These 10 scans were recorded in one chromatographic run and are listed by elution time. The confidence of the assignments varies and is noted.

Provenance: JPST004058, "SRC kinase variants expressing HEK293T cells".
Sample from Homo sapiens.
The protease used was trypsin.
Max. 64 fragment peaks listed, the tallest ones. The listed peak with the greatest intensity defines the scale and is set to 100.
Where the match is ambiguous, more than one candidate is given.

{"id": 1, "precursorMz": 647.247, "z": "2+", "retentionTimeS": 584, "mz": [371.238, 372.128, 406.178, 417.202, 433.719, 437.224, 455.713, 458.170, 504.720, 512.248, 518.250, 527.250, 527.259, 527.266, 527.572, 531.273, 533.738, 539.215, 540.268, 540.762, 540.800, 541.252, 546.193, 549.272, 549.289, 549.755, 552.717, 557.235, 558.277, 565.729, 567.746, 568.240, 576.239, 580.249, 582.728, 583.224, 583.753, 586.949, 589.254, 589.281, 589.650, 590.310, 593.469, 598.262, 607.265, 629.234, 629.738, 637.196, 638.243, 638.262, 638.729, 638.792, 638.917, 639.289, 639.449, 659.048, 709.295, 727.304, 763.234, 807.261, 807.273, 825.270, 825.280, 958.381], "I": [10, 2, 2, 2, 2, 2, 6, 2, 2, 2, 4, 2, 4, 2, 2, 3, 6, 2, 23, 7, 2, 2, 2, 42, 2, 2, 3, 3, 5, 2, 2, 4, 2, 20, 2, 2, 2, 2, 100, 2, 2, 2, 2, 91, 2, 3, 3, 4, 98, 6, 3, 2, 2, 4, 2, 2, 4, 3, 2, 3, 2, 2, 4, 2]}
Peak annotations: 371.24: y3, 455.71: y7²⁺, 533.74: y9-H3PO4²⁺, 539.22: y8²⁺, 557.24: b5-H3PO4, 582.73: y9²⁺, 598.26: precursor-H3PO4²⁺, 637.20: b5-H2O, 638.24: precursor-H2O²⁺, 638.73: precursor-NH3²⁺, 639.29: y5, 825.28: b7-H3PO4
Peptide call: ESS(+79.97)RDTS(+79.97)PVR (75%); or ES(+79.97)SRDTS(+79.97)PVR (10%); or ESS(+79.97)RDT(+79.97)SPVR (10%)
Measured neutral mass: 1292.479 Da

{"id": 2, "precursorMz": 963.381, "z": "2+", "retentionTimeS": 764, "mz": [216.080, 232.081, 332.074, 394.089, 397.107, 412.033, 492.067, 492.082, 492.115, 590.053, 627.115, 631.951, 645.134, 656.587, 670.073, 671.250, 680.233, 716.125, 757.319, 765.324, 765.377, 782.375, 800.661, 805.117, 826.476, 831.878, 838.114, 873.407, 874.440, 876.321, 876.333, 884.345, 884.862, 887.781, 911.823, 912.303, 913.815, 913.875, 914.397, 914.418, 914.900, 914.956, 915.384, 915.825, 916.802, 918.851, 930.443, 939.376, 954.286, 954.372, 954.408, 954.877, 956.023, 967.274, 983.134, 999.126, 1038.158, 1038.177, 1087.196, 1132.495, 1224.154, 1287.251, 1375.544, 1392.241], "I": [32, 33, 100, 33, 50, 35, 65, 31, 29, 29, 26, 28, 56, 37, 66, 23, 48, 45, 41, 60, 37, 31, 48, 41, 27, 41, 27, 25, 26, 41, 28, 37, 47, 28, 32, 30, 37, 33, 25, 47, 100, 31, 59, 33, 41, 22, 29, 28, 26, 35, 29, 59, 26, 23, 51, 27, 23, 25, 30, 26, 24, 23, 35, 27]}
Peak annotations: 397.11: b4, 680.23: b7, 765.32: y15²⁺, 873.41: y8, 884.35: y17²⁺, 914.40: precursor-H3PO4²⁺, 918.85: y18-H2O²⁺, 930.44: y9, 954.37: precursor-H2O²⁺, 954.88: precursor-NH3²⁺, 1132.50: y11
Peptide call: ASAS(+79.97)PGENDSGTGGEEPQR (80%); or AS(+79.97)ASPGENDSGTGGEEPQR (5%)
Measured neutral mass: 1924.747 Da

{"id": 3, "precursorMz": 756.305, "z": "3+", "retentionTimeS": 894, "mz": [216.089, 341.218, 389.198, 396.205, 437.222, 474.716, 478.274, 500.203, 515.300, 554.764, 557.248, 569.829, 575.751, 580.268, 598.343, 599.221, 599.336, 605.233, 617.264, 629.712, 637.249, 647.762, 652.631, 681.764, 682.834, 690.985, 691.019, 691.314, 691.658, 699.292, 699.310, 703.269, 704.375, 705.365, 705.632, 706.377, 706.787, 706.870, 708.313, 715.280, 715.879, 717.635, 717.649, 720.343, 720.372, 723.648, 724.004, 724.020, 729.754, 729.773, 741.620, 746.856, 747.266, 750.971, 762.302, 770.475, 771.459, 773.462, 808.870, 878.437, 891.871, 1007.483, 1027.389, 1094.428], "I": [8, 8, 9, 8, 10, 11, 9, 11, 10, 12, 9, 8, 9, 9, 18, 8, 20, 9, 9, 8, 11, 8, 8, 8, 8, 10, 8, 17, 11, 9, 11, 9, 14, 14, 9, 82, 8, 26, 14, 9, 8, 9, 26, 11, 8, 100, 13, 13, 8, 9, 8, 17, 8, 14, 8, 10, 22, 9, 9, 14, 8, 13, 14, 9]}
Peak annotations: 341.22: y3, 396.21: y7²⁺, 437.22: b5-H3PO4, 478.27: y4, 554.76: y10²⁺, 704.38: y6, 720.34: b8-H3PO4, 723.65: precursor-H3PO4³⁺, 729.75: b14-H2O²⁺, 878.44: y8, 1007.48: y9, 1027.39: y19²⁺
Peptide call: GRGPS(+79.97)PEGS(+79.97)SSTESSPEHPPK (35%); or GRGPS(+79.97)PEGSSS(+79.97)TESSPEHPPK (30%); or GRGPS(+79.97)PEGSS(+79.97)STESSPEHPPK (25%)
Measured neutral mass: 2265.893 Da

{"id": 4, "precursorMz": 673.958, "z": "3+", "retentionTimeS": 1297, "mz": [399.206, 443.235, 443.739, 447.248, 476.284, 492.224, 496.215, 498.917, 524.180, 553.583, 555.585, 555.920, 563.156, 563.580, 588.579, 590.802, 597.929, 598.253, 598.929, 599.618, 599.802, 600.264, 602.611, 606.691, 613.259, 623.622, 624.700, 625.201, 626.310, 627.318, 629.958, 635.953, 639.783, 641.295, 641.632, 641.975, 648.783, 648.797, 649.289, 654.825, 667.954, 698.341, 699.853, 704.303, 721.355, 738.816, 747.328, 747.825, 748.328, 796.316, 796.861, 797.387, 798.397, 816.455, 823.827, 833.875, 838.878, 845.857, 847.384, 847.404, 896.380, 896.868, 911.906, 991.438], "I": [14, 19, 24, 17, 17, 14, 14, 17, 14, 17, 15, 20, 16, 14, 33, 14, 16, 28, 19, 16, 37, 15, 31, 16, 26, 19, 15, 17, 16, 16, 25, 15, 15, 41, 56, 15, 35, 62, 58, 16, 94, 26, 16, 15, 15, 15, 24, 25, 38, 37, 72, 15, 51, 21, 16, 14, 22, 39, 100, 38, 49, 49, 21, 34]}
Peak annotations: 443.24: y8-H3PO4²⁺, 492.22: y8²⁺, 599.80: y11-H3PO4²⁺, 600.26: y10²⁺, 626.31: b6-H3PO4, 639.78: y11-H2O²⁺, 641.30: precursor-H3PO4³⁺, 641.63: precursor-H3PO4³⁺ iso1, 648.78: y11²⁺, 667.95: precursor-H2O³⁺, 704.30: y12-NH3²⁺, 747.33: y13-H3PO4²⁺, 747.83: y13-H3PO4²⁺ iso1, 748.33: y13-H3PO4²⁺ iso2, 796.32: y13²⁺, 796.86: y14-H3PO4²⁺, 816.46: y7, 845.86: y14²⁺, 847.38: y15-H3PO4²⁺, 896.38: y15²⁺, 911.91: y16-H3PO4²⁺
Peptide call: VETVS(+79.97)QPSES(+79.97)PKDTIDK (95%)
Matched intensity: 45%
Measured neutral mass: 2018.852 Da

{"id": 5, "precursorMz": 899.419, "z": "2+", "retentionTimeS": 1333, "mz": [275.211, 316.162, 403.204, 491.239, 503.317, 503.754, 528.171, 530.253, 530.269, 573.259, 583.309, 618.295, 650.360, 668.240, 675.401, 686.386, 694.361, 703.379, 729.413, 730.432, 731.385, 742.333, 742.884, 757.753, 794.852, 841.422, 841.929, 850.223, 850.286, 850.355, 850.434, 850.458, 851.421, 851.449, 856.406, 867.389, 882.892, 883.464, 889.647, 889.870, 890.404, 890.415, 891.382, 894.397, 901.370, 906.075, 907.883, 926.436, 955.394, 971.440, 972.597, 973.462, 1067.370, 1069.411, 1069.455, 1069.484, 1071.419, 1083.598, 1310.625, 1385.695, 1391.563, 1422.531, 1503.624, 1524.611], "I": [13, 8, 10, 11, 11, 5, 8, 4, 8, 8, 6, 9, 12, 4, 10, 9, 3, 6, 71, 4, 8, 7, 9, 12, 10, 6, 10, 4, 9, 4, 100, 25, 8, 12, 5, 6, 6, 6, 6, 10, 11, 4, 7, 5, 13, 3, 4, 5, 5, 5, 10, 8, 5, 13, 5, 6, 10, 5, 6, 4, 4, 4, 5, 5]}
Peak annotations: 275.21: y2, 503.32: y4, 530.25: b5, 583.31: internal PEIDK, 729.41: y6, 742.33: y13²⁺, 742.88: y14-H3PO4²⁺, 850.43: precursor-H3PO4²⁺, 856.41: b9-H3PO4, 890.42: precursor-H2O²⁺, 971.44: b10-H3PO4, 1069.41: b10, 1310.63: b13-H3PO4, 1385.70: y13-H3PO4, 1391.56: b13-NH3
Peptide call: NTVSQSIS(+79.97)GDPEIDKK (65%); or NTVSQS(+79.97)ISGDPEIDKK (30%)
Measured neutral mass: 1796.823 Da

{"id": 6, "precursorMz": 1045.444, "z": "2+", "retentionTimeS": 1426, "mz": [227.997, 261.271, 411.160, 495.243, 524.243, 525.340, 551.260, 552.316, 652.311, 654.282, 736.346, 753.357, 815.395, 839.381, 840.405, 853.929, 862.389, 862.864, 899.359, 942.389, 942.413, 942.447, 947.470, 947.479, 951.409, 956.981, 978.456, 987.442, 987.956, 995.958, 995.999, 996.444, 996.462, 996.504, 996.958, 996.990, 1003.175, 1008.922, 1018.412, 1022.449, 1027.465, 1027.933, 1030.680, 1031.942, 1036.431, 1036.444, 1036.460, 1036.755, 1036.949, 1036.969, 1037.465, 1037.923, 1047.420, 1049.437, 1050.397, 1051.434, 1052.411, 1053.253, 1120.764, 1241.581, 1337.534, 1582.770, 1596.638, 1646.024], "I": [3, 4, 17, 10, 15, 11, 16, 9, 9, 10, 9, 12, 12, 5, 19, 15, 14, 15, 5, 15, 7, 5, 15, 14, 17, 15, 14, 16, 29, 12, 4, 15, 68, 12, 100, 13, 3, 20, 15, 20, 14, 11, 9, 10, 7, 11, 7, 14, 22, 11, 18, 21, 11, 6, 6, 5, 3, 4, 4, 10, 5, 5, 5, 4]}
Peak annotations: 411.16: y3, 524.24: y4, 654.28: b7, 753.36: b8, 942.39: y18-H2O²⁺, 951.41: y18²⁺, 996.46: precursor-H3PO4²⁺, 996.96: precursor-H3PO4²⁺ iso1, 1036.44: precursor-H2O²⁺, 1036.95: precursor-NH3²⁺, 1050.40: y9, 1241.58: b13, 1337.53: y12
Peptide call: STPSHGSVSSLNSTGS(+79.97)LS(+79.97)PK (50%); or STPSHGSVSSLNST(+79.97)GSLS(+79.97)PK (25%); or STPSHGSVSSLNS(+79.97)TGSLS(+79.97)PK (5%)
Measured neutral mass: 2088.873 Da

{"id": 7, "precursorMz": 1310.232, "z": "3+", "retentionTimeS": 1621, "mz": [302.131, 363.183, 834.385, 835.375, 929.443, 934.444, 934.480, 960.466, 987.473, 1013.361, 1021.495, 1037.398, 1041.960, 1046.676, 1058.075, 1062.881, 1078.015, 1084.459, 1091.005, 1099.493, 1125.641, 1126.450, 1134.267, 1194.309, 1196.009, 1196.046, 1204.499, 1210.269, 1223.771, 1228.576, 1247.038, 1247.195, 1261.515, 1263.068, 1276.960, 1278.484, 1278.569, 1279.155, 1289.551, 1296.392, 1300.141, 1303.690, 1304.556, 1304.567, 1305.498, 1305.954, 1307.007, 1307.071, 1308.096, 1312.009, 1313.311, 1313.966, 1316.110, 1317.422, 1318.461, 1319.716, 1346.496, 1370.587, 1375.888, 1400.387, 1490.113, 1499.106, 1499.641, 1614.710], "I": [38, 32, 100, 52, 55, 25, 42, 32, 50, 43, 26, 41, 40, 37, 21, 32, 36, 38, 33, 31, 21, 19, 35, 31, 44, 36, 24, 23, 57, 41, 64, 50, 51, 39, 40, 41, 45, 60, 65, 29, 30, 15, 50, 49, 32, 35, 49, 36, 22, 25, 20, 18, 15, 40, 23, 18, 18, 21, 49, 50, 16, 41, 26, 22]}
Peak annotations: 302.13: b3, 363.18: y3, 834.39: y8, 929.44: y19²⁺, 1126.45: b10, 1196.01: y24²⁺, 1304.56: precursor-NH3³⁺, 1490.11: b29-NH3²⁺
Peptide call: AETAS(+79.97)QSQRSPISDNSGC(+57.02)DAPGNSNPSLSVPSSAESEK (20%); or AETASQSQRS(+79.97)PISDNSGC(+57.02)DAPGNSNPSLSVPSSAESEK (20%); or AETASQS(+79.97)QRSPISDNSGC(+57.02)DAPGNSNPSLSVPSSAESEK (10%)
Measured neutral mass: 3927.674 Da

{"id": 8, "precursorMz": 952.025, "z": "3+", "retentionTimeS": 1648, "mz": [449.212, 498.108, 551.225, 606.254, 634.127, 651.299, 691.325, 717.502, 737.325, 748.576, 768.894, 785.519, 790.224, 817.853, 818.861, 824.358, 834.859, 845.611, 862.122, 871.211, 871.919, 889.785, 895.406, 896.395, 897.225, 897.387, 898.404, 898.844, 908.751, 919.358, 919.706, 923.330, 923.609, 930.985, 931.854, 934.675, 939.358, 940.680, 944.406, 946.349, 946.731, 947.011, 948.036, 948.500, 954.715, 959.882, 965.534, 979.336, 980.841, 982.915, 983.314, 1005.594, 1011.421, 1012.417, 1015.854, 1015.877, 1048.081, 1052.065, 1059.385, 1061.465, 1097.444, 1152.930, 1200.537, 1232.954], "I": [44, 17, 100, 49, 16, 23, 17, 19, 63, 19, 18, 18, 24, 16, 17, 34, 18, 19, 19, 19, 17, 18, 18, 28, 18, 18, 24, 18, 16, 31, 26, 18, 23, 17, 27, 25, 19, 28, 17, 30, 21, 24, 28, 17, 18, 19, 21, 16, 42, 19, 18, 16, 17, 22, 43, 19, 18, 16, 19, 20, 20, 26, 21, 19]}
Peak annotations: 449.21: b3, 551.23: y4, 606.25: y11²⁺, 691.33: b5-H2O, 737.33: y6, 824.36: y7, 895.41: y8, 897.39: b7, 919.36: precursor-H3PO4³⁺, 946.35: precursor-NH3³⁺, 979.34: y17²⁺, 1015.85: b17²⁺, 1059.39: b18²⁺, 1097.44: y10
Peptide call: RYEPYGMY(+79.97)SDDDANSDASSVC(+57.02)SER (50%); or RYEPYGMYS(+79.97)DDDANSDASSVC(+57.02)SER (30%)
Measured neutral mass: 2853.053 Da

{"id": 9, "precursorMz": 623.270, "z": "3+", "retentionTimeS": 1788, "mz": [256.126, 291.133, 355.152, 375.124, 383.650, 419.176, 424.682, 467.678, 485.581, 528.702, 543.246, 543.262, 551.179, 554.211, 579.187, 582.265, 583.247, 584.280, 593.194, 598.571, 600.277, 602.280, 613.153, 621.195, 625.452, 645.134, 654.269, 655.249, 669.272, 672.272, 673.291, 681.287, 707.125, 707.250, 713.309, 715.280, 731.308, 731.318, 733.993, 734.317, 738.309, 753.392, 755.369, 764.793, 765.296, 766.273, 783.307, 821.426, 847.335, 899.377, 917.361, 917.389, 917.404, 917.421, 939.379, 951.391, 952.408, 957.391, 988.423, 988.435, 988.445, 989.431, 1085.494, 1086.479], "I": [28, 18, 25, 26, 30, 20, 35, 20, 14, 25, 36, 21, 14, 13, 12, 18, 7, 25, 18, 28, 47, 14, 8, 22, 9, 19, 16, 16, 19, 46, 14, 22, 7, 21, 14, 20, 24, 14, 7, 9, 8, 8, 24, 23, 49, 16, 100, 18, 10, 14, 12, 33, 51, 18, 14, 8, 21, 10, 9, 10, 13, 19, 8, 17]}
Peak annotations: 543.25: y9²⁺, 551.18: b4-NH3, 582.27: y5-H2O, 583.25: y5-NH3, 600.28: y5, 655.25: b5, 713.31: y6-H2O, 731.32: y6, 765.30: b6-H2O, 766.27: b6-NH3, 783.31: b6, 899.38: y7-H2O, 917.39: y7, 951.39: b8, 988.44: y8, 1085.49: y9
Peptide call: NPIY(+79.97)SQPAWMNDSHK (80%); or NPIYS(+79.97)QPAWMNDSHK (5%)
Measured neutral mass: 1866.788 Da

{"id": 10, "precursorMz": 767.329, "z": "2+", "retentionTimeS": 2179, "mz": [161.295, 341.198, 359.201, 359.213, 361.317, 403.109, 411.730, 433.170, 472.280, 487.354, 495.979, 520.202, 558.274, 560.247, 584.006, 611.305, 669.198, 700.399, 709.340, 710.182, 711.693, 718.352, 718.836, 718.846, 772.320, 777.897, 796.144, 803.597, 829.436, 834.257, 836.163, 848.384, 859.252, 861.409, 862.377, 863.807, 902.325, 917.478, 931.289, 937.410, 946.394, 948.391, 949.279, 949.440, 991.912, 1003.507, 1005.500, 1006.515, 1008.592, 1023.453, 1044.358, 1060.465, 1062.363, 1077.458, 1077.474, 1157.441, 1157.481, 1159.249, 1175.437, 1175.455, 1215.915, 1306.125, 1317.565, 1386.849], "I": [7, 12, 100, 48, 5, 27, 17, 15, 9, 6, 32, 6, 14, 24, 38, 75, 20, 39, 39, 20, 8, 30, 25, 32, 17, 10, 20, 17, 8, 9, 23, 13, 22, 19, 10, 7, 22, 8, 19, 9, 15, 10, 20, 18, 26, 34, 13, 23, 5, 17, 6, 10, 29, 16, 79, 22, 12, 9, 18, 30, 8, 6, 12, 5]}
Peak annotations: 341.20: y3-H2O, 359.20: y3, 433.17: b4-H3PO4, 472.28: y4, 520.20: b5-H3PO4, 700.40: y6, 718.35: precursor-H3PO4²⁺, 718.85: precursor-H3PO4²⁺ iso1, 829.44: y7, 834.26: b7, 931.29: b8-H2O, 949.28: b8, 1003.51: y9, 1044.36: b9-H2O, 1062.36: b9, 1077.47: b10-H3PO4, 1157.44: b10-H2O, 1175.46: b10, 1317.57: y11
Peptide call: SES(+79.97)FSSEDLIPSR (50%); or S(+79.97)ESFSSEDLIPSR (40%)
Measured neutral mass: 1532.643 Da